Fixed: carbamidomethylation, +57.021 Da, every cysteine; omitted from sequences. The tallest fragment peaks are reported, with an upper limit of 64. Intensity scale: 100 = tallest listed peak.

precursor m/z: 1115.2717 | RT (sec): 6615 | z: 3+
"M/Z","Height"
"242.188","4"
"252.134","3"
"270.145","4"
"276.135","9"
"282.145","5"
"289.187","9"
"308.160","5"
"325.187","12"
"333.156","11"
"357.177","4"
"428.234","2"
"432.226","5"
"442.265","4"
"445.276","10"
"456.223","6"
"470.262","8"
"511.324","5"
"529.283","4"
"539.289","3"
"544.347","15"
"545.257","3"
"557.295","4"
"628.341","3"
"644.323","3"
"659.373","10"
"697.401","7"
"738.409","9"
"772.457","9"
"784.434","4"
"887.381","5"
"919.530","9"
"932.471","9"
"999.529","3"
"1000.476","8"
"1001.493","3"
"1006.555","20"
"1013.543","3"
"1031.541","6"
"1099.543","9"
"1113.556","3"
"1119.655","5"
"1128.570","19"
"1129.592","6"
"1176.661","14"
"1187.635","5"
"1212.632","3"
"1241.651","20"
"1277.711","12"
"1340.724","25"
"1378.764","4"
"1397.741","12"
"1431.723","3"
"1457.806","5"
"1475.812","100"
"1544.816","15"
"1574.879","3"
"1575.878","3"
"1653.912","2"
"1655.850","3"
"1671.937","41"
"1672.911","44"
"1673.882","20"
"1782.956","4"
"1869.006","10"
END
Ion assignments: 289.187 y3, 445.276 y5, 544.347 y6, 659.373 y7, 772.457 y8, 919.530 y9, 1006.555 y10, 1176.661 y12, 1277.711 y13, 1378.764 y14, 1475.812 y15, 738.409 y15++, 1574.879 y16, 1671.937 y17, 242.188 b2, 511.324 b5, 697.401 b6, 784.434 b7, 999.529 b9, 1128.570 b10, 1241.651 b11, 1340.724 b12, 1397.741 b13, 1544.816 b14, 1869.006 b17, 1457.806 y15-H2O, 1653.912 y17-H2O, 1782.956 y18-NH3, 1655.850 b15-NH3, 252.134 internal PTA-H2O, 270.145 internal PTA, 276.135 internal FQ, 325.187 internal QPV, 333.156 internal GFQ, 357.177 internal PTTG, 432.226 internal VGFQ, 456.223 internal PTAW, 470.262 internal QELV, 557.295 internal PTTGLS, 1575.878 y16 isotope
Top hit: KLPTAWSSQELVGFQPVPTTGLSFLDVGVAAK
Reliability: 99%
Calculated mass: 3342.7864 Da; Intensity explained: 74%; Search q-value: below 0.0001; Protein: ABC transporter substrate-binding protein (MLI01_02740, A0A4Y4B3E1); Neutral mass: 3342.793 Da; Residues the ladder does not order: K1-L2, P3-A5, S8-Q9, G21-L22, G28-V29, A30-K32

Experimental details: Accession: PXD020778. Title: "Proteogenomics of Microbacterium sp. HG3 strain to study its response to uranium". The sample was prepared from Microbacterium sp. The sample: strain: HG3. Proteins were subjected to digestion with trypsin. Mass spectrometer used: Q Exactive HF.